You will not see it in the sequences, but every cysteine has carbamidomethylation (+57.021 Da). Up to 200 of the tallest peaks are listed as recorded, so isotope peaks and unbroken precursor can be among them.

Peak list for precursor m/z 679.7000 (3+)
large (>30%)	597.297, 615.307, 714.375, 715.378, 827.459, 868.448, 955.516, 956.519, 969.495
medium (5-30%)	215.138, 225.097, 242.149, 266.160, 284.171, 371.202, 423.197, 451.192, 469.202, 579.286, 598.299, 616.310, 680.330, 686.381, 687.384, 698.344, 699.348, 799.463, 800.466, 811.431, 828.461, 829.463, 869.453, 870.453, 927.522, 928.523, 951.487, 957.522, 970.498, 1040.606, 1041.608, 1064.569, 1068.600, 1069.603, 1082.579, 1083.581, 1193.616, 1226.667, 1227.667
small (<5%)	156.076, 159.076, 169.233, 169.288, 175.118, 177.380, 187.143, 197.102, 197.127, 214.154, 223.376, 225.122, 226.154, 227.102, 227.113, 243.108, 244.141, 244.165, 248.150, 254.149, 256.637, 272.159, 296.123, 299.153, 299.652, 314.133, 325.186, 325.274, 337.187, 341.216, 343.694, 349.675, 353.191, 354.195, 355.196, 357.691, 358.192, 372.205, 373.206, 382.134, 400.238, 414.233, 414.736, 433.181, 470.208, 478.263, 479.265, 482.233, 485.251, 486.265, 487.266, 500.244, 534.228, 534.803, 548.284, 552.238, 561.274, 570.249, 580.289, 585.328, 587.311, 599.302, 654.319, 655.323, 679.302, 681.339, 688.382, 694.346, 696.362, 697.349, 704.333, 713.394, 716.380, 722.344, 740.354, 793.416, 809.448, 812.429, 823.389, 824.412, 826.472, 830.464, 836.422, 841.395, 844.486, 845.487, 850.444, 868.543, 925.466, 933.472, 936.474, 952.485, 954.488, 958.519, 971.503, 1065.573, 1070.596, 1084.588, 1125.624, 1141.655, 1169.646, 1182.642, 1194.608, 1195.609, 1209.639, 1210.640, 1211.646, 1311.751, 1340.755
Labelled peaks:
y2 284.17
y3 371.20
y4 500.24
y5 597.30
y5^2 299.15
y6 698.34
y6^2 349.68
y7 811.43
y8 868.45
y9 969.50
y9^2 485.25
y10 1082.58
b2 244.14
b4 486.27
b5 615.31
b6 714.38
b6^2 357.69
b7 827.46
b7^2 414.23
b8 955.52
b8^2 478.26
b9 1068.60
b9^2 534.80
b10 1169.65
b10^2 585.33
b11 1226.67
y2-18 266.16
y3-18 353.19
y4-18 482.23
y5-18 579.29
y7-18 793.42
y8-18 850.44
y9-18 951.49
y10-18 1064.57
y11-17 1193.62
b2-17 227.11
b6-18 696.36
b6-17 697.35
b7-18 809.45
b11-17 1209.64
a5 587.31
a6 686.38
a7 799.46
a8 927.52
a9 1040.61
a10 1141.66
int TG 159.08
int LT-28 187.14
int SH-28 197.10
int LT-18 197.13
int IQ-28 214.15
int LT 215.14
int SH 225.10
int PE 227.10
int IQ 242.15
int LTG-18 254.15
int LTG 272.16
int PES-18 296.12
int PES 314.13
int VIQ 341.22
int TGLT 373.21
int PESH 451.19
y5^2+i 299.65
y3-18+i 354.20
b6^2+i 358.19
y3+i 372.21
b7^2+i 414.74
b4+i 487.27
y5-18+i 580.29
y5+i 598.30
y5+2i 599.30
b5+i 616.31
a6+i 687.38
a6+2i 688.38
y6+i 699.35
b6+i 715.38
b6+2i 716.38
a7+i 800.47
y7+i 812.43
b7+i 828.46
b7+2i 829.46
b7+3i 830.46
y8+i 869.45
y8+2i 870.45
a8+i 928.52
y9-18+i 952.49
b8+i 956.52
b8+2i 957.52
b8+3i 958.52
y9+i 970.50
y9+2i 971.50
a9+i 1041.61
y10-18+i 1065.57
b9+i 1069.60
y10+i 1083.58
y10+2i 1084.59
b11-17+i 1210.64
b11-17+2i 1211.65
b11+i 1227.67
ID: SRIEEVIQLTGLTPESHK
How sure: confident, 99%
PTMs: none | Calculated monoisotopic mass: 2036.0902 Da | Precursor mass error: -5.9 ppm | Explained intensity: 88% | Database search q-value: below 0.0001 | Source protein: GldA (gldA, A5FJR5) | Position in protein: 108-125 | Neutral mass: 2036.078 Da | Order taken from the database: S1-R2, I3-E4, H17-K18

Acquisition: In terms of species, the sample is from Flavobacterium johnsoniae UW101. Sample conditions: strain: UW101; material: soluble fraction; extract: SDS-PAGE gel bands, trypsin digest. enzyme=trypsin. Spectrometer: Orbitrap Fusion Lumos.